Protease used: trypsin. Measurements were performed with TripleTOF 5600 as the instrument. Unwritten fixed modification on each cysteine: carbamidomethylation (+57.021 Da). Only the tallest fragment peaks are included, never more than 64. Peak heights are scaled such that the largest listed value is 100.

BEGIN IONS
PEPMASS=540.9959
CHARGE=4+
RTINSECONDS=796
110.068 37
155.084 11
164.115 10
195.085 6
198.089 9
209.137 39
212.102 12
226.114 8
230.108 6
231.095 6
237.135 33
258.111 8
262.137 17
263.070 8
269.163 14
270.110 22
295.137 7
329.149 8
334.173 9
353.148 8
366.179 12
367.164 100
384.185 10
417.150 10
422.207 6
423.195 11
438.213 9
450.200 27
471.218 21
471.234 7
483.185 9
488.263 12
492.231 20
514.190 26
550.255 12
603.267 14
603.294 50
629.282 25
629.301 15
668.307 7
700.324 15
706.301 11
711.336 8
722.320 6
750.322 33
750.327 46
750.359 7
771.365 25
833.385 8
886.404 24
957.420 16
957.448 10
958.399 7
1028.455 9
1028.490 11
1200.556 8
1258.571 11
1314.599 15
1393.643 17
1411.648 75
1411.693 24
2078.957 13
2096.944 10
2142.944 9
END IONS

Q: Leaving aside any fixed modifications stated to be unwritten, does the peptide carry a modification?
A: Yes - oxidation on M7.

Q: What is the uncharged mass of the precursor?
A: Result 2159.954 Da; calc: (m/z − 1.00728) × 4.

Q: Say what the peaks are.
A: 110.068 [imm(H)] | 209.137 [a2] | 212.102 [int. PGG] | 237.135 [b2] | 258.111 [int. AAD] | 262.137 [y2] | 263.070 [int. DM[Oxidation]] | 270.110 [int. PGD] | 329.149 [int. AAAD] | 367.164 [int. PPGD] | 471.218 [y15^3] | 483.185 [int. HTED] | 488.263 [b5] | 492.231 [y4] | 550.255 [y11^2] | 603.294 [b6] | 629.282 [y5] | 700.324 [y6] | 722.320 [b16-H2O^2] | 750.322 [b7] | 771.365 [y7] | 886.404 [y8] | 957.420 [y9] | 1028.455 [y10] | 1200.556 [y12] | 1314.599 [y14] | 1393.643 [y15-H2O] | 1411.648 [y15]

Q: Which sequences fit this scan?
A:
1. HVPPGDM[Oxidation]PGGTAAADAAHTEDK (99%)

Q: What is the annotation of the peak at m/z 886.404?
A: Identity of m/z 886.404: y8 - the last 8 residues (DAAHTEDK), charge 1+.